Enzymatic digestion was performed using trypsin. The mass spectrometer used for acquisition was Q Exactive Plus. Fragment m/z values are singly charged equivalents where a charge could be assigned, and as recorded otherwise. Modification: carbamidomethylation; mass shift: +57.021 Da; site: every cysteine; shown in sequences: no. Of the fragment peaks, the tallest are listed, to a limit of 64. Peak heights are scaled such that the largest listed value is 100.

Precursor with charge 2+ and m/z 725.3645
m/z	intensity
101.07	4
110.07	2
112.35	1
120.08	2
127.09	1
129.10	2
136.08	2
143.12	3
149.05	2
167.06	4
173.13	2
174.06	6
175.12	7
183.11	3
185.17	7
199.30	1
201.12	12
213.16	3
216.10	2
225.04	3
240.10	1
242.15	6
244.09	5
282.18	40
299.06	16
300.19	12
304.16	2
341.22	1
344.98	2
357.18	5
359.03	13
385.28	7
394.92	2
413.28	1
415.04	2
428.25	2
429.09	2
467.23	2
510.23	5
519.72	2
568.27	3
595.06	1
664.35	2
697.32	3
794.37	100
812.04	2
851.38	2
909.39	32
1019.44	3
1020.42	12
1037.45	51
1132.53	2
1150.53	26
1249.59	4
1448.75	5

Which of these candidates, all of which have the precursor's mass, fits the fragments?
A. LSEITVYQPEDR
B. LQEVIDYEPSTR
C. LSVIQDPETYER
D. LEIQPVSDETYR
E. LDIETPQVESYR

Answer: C

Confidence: almost certain
Peak annotations:
y6	794.37
y8	1037.45
b3-H2O	282.18
y7	909.39
y9	1150.53
b3	300.19
y8-NH3	1020.42
b2	201.12
internal VI-CO	185.17
a4	385.28
y1	175.12
internal IQ	242.15
y8-H2O²⁺	510.23
internal IQD	357.18
internal QD	244.09
y10	1249.59
Q immonium	101.07
y4	568.27
b2-H2O	183.11
y5	697.32
y8-H2O	1019.44
internal VI	213.16
y2	304.16
a2	173.13
Y immonium	136.08
y3	467.23
y9-H2O	1132.53
internal SVIQ	428.25
internal QD-CO	216.10
b4	413.28
internal VIQ	341.22